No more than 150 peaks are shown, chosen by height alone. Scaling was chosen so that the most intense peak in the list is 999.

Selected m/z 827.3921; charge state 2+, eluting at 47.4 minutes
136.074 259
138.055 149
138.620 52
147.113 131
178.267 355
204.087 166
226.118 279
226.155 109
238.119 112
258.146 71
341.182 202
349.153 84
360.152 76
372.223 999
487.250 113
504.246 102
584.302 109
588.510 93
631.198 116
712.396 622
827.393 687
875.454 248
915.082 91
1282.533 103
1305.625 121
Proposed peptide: YGQDDSLYPKDPQK, very likely, 90%
Modifications: none
Elemental formula: C73H108N18O26
Calculated monoisotopic mass: 1652.7682 Da
Error: +0.9 ppm
Intensity explained: 76%
Bond coverage: 6 of 13
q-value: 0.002
Fragment annotation:
mz,ion
136.074,imm. Y
147.113,y1
226.118,internal PQ
226.155,internal PK
258.146,y2-NH3
341.182,internal PKD
349.153,b3
372.223,y3
487.250,y4
504.246,internal YPKD
712.396,y6
827.393,p++
875.454,y7
1282.533,b11
1305.625,y11

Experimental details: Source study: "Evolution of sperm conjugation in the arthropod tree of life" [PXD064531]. Experimental condition: organism: Cuerna striata; material: spermatostyles (pooled from several males); extract: SDS-PAGE gel slice, in-gel tryptic digest; fraction: gel slice 2. The digestion used trypsin. Acquisition was done on Orbitrap Fusion Lumos.